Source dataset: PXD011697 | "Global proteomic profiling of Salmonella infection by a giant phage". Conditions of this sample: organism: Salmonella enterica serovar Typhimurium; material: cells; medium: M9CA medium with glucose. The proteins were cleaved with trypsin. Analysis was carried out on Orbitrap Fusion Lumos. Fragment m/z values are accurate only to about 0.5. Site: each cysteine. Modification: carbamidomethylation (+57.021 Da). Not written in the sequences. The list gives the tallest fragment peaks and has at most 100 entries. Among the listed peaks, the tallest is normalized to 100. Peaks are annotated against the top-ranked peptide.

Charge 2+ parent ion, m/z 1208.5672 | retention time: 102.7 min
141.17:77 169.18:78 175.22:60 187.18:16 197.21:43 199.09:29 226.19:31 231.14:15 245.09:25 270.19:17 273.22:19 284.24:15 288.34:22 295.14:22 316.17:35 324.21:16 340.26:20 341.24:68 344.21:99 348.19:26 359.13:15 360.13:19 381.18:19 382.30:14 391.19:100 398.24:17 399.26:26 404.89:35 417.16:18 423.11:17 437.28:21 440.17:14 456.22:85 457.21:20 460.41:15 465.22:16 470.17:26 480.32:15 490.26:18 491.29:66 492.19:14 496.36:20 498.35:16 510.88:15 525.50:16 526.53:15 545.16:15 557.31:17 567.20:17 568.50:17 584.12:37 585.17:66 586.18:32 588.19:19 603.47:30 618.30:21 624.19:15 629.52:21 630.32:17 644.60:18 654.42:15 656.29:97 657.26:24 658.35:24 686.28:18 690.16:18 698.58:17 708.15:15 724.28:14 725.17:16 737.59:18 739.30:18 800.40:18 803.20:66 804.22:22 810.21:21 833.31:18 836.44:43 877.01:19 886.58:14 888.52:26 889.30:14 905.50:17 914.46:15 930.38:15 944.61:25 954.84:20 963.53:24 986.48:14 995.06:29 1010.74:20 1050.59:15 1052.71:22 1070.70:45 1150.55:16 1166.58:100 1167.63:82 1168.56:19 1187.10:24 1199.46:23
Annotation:
mz,ion
169.18,a2+
175.22,y1+
197.21,b2+
316.17,a3+
344.21,b3+
391.19,y3+
490.26,y4+
491.29,b4+
492.19,b4+ M+1
603.47,y5+
888.52,b7+
963.53,y16++
Top candidate: (+26)-VAFM(ox)PWNGYNFEDSILVSER (0.90)
Mods: an acetaldehyde adduct on the N-terminus and oxidation on M4; Intensity explained: 21%; Backbone bonds with an ion: 8 of 19; Observed mass: 2415.120 Da; Residues the ladder does not order: V1-A2, P5-N7, G8-I15, S18-E19